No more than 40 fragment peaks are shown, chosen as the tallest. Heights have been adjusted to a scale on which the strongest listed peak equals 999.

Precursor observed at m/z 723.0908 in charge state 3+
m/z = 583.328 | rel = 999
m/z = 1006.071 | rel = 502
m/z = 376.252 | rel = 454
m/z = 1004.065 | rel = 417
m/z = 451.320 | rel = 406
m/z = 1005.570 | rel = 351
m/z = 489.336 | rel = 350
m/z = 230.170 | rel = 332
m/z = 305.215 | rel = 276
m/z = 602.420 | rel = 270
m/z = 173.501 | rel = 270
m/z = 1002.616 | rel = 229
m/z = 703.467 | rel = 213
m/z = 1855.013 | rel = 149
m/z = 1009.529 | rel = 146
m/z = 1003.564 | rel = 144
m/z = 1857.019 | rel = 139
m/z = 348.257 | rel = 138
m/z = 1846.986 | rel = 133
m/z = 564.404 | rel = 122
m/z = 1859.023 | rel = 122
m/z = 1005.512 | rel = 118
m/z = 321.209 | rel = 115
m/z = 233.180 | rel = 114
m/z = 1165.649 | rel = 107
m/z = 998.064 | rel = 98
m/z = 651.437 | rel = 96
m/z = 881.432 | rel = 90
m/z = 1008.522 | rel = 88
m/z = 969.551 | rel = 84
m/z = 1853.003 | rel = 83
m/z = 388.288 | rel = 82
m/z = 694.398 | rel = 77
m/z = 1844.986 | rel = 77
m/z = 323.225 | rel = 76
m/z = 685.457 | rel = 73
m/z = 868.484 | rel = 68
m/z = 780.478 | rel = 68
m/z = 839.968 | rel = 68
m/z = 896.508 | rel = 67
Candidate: (+304.21)-ALLTLADGGRDESLK(+304.21)
Match probability: 99%
Modified residues: a TMTpro tag on the N-terminus and a TMTpro tag on K15 | Theoretical neutral mass: 2166.2505 Da | Error: +0.0 ppm | Matched intensity: 51% | From protein: Annexin A3 (Anxa3, P14669) | Observed mass: 2166.251 Da | Residues whose order the peaks leave open: L5-D7, G8-D11
Assigned peaks:
583.33  y8++
376.25  b1+
451.32  y1+
489.34  b2+
305.22  cleaved tag
602.42  b3+
1002.62  b7+
703.47  b4+
348.26  a1+
564.40  y2+
1165.65  y8+
651.44  y3+
694.40  b11++
685.46  b4-H2O+
780.48  y4+
839.97  y13++
896.51  y14++

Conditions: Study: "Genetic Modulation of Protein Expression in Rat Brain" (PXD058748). Taxon: Rattus norvegicus. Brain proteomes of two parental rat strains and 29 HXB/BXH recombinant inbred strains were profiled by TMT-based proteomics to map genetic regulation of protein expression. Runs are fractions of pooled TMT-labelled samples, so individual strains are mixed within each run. The sample: material: whole brain. The sample was digested using trypsin. Fragmentation by HCD; spectra measured on Orbitrap Fusion.